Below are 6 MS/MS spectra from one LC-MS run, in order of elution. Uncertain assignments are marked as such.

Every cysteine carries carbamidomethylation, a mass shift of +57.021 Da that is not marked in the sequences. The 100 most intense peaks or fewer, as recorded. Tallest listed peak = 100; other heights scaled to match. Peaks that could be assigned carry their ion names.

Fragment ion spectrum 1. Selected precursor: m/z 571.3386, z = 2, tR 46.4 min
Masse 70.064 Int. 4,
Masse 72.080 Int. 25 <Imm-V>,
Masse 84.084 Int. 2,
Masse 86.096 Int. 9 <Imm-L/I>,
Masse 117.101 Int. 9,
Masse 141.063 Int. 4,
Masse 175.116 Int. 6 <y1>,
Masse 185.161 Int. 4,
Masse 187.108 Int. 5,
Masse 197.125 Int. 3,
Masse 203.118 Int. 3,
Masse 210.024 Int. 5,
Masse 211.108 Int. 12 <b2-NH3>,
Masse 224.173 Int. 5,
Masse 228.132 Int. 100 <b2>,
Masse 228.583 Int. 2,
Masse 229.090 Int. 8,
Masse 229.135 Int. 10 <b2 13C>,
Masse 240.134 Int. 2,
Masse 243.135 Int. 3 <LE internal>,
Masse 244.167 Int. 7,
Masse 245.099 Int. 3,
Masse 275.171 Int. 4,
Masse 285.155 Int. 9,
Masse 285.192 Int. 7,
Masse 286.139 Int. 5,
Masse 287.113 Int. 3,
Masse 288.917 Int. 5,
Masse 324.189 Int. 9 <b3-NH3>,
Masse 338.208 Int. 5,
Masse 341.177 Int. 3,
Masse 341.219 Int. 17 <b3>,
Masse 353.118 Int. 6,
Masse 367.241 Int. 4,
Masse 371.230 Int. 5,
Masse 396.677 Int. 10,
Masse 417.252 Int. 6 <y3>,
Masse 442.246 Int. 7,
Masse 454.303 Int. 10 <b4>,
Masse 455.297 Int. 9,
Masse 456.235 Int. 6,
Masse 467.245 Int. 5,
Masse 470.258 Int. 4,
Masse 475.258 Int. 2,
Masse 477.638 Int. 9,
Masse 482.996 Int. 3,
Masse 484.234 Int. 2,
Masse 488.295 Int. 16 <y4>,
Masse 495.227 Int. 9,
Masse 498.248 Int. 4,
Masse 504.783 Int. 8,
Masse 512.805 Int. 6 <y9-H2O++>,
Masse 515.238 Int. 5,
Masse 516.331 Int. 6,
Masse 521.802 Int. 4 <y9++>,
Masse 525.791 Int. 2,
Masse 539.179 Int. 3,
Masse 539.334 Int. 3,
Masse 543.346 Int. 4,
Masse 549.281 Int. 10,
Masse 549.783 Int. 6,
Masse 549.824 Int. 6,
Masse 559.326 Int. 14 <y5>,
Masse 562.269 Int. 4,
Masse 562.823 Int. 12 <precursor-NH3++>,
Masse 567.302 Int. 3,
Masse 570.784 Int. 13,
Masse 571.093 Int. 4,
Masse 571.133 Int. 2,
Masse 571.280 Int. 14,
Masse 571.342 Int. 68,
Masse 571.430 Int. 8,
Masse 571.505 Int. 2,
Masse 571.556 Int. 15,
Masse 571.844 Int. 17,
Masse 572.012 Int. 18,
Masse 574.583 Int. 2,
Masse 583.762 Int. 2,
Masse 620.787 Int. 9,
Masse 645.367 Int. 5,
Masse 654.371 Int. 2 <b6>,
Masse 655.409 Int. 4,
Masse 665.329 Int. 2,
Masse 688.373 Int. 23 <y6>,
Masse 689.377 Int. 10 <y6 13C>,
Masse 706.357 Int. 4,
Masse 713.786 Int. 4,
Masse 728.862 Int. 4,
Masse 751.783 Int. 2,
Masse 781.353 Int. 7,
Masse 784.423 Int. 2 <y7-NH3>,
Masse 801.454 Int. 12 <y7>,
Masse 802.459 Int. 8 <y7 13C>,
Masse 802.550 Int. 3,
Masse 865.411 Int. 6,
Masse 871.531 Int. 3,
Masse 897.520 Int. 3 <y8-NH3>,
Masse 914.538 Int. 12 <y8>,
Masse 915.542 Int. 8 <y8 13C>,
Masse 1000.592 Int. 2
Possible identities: {"VQILEAAAK(carb)R": 0.90}
Chemical formula: C49H88N16O15; Species: Haloferax mediterranei

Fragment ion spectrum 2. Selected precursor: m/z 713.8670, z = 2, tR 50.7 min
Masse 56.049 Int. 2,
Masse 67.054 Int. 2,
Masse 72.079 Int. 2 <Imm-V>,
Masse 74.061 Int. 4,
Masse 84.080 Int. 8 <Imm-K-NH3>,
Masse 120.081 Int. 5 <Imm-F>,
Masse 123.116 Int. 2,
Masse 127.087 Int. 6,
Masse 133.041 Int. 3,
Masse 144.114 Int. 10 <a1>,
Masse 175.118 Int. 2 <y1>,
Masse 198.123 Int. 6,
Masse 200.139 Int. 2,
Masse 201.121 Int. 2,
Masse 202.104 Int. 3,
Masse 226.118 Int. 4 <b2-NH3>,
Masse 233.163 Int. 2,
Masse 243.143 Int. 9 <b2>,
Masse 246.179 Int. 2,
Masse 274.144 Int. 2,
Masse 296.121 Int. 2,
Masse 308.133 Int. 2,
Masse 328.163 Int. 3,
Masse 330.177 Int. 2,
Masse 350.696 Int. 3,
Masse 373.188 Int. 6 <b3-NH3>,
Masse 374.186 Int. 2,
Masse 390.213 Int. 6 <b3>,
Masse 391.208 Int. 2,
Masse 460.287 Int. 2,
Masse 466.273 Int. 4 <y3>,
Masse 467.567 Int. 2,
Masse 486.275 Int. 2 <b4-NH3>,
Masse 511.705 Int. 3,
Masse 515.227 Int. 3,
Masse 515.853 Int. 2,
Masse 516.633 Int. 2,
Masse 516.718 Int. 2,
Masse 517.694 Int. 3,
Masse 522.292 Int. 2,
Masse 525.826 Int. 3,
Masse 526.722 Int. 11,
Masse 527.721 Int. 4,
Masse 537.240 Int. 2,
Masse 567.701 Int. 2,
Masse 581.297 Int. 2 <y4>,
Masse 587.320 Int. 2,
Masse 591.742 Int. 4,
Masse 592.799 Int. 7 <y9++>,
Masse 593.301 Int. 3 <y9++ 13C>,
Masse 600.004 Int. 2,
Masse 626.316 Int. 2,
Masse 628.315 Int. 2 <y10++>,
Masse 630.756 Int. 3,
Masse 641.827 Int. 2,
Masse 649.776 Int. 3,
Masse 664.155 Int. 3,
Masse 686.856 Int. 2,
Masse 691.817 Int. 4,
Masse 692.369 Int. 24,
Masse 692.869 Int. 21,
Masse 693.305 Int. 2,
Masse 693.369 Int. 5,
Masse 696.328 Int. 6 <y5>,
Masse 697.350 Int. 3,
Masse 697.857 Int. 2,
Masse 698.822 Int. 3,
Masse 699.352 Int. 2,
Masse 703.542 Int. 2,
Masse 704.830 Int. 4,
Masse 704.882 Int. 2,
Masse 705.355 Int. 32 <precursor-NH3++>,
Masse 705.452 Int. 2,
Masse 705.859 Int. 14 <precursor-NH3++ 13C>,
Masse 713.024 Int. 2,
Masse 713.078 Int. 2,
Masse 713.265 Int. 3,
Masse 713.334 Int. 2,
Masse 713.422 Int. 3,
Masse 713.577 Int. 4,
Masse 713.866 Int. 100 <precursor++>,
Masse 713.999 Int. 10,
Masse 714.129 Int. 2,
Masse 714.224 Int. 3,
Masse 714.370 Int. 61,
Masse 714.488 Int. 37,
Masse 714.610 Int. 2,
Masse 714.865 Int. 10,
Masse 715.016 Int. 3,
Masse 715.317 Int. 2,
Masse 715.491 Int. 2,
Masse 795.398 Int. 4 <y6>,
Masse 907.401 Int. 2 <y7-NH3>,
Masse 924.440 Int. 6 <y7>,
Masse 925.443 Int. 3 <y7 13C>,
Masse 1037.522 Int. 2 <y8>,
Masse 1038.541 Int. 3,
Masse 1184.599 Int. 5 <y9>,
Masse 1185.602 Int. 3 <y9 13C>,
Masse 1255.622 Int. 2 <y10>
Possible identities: {"K(carb)AFLEVDDYKR": 0.80, "(carb)-KAFLEVDDYKR": 0.05}
Species: Haloferax mediterranei

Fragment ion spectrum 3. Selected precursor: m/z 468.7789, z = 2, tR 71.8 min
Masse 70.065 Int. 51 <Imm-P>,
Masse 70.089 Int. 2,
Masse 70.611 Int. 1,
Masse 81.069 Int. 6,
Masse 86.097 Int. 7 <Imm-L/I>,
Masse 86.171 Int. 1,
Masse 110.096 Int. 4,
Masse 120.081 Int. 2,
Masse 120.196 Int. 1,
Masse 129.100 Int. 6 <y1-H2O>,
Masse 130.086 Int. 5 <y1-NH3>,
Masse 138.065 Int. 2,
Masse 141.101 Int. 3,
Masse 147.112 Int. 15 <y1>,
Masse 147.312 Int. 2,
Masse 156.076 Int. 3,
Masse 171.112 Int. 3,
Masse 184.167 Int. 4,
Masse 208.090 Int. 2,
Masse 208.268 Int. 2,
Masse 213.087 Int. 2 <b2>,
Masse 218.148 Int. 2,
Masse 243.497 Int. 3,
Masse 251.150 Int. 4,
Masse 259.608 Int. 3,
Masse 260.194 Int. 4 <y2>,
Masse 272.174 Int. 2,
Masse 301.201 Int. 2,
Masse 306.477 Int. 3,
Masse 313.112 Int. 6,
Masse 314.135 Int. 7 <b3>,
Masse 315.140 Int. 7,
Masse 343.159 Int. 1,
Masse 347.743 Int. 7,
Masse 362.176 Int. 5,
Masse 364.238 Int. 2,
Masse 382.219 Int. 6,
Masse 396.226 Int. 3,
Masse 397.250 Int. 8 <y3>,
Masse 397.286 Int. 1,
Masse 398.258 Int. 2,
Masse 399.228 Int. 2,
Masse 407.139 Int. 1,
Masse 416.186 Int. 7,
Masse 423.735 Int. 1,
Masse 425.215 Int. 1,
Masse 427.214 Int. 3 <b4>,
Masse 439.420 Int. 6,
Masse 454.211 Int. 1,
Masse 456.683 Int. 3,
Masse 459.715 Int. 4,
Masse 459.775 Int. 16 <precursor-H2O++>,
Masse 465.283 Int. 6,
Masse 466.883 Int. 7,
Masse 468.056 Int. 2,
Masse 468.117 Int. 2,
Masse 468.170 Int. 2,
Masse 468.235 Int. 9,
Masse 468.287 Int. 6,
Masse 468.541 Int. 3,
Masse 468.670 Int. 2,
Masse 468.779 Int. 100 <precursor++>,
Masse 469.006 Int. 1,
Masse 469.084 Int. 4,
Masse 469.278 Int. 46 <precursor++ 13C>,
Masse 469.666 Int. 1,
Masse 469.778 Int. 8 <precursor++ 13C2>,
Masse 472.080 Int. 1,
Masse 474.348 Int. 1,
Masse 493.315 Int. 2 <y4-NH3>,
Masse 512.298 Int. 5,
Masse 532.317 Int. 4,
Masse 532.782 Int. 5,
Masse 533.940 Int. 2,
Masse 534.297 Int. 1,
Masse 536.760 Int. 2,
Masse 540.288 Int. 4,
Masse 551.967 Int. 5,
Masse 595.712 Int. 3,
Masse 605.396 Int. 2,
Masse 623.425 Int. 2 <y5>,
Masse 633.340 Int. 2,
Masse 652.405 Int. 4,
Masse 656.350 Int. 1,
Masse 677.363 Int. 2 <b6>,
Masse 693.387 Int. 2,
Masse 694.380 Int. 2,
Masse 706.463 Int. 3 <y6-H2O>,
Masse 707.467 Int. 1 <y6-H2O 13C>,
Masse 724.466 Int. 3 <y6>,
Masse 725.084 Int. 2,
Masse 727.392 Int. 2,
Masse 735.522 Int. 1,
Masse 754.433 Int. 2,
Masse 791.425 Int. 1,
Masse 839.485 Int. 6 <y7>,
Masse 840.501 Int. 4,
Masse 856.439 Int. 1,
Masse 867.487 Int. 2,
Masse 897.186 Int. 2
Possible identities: {"PDTLLHLK": 0.99}
Chemical formula: C43H73N11O12; Species: Haloferax mediterranei

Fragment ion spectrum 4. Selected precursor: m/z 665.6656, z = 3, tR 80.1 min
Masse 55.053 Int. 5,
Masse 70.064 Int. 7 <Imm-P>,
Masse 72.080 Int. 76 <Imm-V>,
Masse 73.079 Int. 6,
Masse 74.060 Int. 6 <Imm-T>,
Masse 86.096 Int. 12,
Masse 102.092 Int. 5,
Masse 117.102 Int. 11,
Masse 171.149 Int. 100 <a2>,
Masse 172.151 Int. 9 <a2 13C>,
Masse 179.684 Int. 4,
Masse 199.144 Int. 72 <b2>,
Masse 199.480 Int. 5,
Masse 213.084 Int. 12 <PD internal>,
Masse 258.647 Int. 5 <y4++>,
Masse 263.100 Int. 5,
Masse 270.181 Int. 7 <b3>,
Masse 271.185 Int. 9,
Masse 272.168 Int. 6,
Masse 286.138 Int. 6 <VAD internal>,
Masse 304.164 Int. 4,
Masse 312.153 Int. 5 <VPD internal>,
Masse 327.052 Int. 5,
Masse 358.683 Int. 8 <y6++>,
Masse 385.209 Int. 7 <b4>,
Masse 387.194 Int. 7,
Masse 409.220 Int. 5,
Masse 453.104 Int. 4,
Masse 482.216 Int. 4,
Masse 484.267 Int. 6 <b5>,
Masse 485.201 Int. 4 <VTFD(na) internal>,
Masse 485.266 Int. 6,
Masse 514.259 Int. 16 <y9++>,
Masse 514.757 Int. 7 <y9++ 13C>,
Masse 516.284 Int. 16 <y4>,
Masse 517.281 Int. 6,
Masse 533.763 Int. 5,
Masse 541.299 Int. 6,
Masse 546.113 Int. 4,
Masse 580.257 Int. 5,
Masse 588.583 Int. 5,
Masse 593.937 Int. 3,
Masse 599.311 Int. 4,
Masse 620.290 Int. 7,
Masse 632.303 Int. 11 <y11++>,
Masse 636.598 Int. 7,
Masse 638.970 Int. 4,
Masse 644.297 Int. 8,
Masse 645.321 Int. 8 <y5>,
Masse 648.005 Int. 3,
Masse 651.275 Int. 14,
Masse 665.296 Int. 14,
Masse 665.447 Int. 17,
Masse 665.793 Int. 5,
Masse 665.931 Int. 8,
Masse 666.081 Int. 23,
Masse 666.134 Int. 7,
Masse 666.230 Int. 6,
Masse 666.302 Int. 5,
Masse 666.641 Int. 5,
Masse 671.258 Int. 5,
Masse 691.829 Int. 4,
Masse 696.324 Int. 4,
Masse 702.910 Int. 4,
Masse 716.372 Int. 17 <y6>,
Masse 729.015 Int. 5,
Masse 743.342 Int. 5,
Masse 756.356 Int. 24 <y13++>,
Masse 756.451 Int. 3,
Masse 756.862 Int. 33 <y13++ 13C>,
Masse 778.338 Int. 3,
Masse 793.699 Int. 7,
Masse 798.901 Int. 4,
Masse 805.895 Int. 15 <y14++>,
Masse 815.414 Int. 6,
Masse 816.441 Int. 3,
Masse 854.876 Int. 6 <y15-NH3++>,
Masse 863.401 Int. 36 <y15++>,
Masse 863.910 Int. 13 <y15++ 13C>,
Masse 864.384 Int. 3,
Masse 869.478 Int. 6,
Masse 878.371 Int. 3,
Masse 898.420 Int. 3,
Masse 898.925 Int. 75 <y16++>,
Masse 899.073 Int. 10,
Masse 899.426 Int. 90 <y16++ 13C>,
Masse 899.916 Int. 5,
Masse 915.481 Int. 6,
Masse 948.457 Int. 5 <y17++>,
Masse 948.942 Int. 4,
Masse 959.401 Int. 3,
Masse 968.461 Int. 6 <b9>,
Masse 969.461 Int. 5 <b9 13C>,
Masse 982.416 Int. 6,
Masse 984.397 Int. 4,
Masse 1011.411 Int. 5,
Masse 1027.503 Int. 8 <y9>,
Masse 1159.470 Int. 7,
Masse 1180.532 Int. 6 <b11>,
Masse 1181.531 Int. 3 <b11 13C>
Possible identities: {"VVADVTFDVPDVAEVQNR, carrying a sodium ion in place of a proton (+21.982 Da) at an undetermined site": 0.90}
Species: Haloferax mediterranei

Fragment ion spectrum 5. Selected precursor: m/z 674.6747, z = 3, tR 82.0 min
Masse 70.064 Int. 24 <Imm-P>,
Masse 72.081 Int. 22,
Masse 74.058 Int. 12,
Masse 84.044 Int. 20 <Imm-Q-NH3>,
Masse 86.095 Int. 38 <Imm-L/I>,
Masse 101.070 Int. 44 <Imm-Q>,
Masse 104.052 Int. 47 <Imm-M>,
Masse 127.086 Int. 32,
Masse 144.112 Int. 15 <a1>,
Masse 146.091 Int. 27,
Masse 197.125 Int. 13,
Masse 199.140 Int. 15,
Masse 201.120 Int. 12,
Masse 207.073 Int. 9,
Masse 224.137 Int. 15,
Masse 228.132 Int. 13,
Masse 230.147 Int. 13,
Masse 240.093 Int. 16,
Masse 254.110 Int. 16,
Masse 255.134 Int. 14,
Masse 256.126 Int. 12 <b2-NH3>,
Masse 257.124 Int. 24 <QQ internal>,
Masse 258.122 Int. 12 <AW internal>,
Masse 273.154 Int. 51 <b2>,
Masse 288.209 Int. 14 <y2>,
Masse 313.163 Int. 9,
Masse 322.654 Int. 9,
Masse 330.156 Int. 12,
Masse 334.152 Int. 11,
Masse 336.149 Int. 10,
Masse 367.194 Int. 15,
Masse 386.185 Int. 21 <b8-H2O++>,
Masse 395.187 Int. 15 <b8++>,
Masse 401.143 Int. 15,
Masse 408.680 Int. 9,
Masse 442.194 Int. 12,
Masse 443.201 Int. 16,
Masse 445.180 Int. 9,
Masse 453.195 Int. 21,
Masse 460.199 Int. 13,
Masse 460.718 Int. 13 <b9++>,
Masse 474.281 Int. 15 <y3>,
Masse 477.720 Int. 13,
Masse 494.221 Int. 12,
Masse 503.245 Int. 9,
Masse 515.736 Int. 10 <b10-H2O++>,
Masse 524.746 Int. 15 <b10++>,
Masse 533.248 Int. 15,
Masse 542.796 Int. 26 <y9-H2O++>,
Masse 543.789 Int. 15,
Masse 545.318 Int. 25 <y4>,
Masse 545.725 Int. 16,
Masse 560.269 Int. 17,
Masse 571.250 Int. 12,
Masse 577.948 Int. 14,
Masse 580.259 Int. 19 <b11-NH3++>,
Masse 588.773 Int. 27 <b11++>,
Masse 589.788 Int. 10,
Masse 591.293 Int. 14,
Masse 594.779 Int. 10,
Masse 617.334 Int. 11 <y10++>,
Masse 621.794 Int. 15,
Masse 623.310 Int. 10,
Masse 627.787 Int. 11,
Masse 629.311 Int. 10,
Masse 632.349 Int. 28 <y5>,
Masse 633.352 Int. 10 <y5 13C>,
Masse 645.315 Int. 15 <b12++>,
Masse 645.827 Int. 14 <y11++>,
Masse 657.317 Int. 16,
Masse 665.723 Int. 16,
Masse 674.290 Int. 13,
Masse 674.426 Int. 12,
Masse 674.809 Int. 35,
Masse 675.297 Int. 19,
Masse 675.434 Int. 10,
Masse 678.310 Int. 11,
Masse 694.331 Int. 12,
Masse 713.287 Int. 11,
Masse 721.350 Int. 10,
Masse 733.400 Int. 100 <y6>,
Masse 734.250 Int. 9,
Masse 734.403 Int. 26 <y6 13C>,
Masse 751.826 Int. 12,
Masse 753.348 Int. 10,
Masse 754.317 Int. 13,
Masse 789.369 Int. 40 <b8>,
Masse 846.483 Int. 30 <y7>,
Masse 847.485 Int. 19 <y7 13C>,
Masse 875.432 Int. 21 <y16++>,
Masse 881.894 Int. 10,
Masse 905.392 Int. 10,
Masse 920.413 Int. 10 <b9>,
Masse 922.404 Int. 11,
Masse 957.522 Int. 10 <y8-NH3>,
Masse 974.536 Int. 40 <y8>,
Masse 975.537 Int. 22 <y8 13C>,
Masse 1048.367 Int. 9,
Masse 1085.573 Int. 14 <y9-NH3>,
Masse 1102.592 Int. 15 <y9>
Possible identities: {"K(carb)TPSSSTGMQQLTSAWLR": 0.70, "(carb)-KTPSSSTGMQQLTSAWLR": 0.20}
Species: Haloferax mediterranei

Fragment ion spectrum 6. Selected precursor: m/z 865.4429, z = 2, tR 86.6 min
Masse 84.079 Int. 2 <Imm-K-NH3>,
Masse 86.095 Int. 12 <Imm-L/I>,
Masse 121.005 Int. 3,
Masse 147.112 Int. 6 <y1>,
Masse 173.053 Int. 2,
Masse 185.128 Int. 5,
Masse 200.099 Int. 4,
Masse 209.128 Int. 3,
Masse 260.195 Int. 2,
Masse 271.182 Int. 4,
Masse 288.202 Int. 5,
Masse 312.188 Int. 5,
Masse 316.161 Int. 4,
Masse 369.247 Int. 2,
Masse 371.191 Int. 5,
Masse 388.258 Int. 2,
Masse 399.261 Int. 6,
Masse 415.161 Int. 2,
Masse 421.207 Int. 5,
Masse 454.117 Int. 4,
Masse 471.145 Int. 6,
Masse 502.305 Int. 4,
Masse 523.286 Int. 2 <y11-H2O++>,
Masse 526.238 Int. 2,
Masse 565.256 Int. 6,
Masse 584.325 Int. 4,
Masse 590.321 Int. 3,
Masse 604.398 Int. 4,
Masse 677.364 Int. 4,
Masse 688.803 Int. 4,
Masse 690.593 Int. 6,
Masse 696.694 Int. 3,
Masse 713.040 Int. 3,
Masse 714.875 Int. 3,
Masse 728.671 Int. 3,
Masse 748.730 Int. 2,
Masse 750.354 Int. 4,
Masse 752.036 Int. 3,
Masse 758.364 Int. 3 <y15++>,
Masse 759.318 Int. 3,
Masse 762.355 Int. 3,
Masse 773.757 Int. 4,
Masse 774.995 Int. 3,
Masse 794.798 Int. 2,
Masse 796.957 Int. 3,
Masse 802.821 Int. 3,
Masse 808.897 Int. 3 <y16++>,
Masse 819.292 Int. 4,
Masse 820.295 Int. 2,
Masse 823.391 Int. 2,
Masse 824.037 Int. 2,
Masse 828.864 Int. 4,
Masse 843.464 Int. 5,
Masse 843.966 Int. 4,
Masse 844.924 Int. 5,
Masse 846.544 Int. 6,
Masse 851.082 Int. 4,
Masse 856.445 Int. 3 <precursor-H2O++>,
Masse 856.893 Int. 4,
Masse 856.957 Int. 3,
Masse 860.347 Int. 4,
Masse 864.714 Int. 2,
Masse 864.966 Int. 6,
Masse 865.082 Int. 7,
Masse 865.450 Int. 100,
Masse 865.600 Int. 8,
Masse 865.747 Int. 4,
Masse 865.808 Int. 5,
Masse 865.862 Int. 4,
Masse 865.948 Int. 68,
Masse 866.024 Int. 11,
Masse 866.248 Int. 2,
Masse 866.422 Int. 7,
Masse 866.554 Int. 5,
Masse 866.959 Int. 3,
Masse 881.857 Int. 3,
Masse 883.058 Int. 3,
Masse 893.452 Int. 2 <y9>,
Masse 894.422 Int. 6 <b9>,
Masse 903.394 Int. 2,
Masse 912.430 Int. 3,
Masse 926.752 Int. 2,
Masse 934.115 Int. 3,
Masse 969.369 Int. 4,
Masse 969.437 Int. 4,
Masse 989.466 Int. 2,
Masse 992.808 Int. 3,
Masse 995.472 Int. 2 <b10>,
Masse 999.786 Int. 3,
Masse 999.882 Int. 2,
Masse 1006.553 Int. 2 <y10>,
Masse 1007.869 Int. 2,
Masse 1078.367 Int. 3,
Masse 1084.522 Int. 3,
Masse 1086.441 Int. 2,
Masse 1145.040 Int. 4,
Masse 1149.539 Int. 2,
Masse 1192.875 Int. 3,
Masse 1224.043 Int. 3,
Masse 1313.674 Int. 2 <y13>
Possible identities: {"LTMAIDGLGTFSPGTVK plus a sodium ion in place of a proton (+21.982 Da), site not determined": 0.30}

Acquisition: Species sampled: Haloferax mediterranei ATCC 33500. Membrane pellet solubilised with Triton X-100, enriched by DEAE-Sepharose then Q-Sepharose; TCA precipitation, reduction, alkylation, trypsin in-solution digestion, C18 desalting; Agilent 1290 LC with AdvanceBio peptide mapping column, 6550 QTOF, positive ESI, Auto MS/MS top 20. Conditions of this sample: strain: R-4 (ATCC 33500); material: membrane fraction (detergent micelles); genotype: wild type; treatment: anaerobic with 50 mM nitrate (denitrifying); time: 6 days anaerobic incubation; medium: 20% salt water with 0.5% yeast extract; extract: Triton X-100 solubilised membrane proteins; method: reversed-phase peptide LC, positive ESI QTOF, Auto MS/MS. Peptides were produced with trypsin as the protease. Fragmentation: CID.